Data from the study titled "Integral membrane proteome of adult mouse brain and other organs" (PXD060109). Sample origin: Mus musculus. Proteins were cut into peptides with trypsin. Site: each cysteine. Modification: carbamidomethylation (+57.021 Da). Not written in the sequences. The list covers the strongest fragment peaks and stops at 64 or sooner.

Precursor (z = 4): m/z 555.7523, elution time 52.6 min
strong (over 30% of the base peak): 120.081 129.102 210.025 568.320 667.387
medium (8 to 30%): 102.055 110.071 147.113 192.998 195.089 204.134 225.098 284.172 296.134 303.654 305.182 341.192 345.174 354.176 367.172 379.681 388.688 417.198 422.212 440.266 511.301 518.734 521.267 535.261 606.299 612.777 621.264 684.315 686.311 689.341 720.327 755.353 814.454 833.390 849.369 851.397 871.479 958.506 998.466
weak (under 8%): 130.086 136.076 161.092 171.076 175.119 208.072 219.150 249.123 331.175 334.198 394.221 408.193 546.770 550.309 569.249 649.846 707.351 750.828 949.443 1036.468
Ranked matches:
1. TKSCSGVEFSTSGHAYTDTGK [near certain, 99%]
Calculated mass: 2218.9801 Da; Matched intensity: 34%; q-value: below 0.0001; Observed mass: 2218.980 Da
Peaks accounted for: {"y1": 147.113, "y2": 204.134, "y3": 305.182, "y6": 684.315, "y7": 755.353, "y9": 949.443, "y10": 1036.468, "y10²⁺": 518.734, "y12²⁺": 612.777, "y13²⁺": 686.311, "y14²⁺": 750.828, "b6": 621.264, "b7": 720.327, "b8": 849.369, "y1-H2O": 129.102, "y1-NH3": 130.086, "imm E": 102.055, "imm H": 110.071, "imm F": 120.081, "imm Y": 136.076}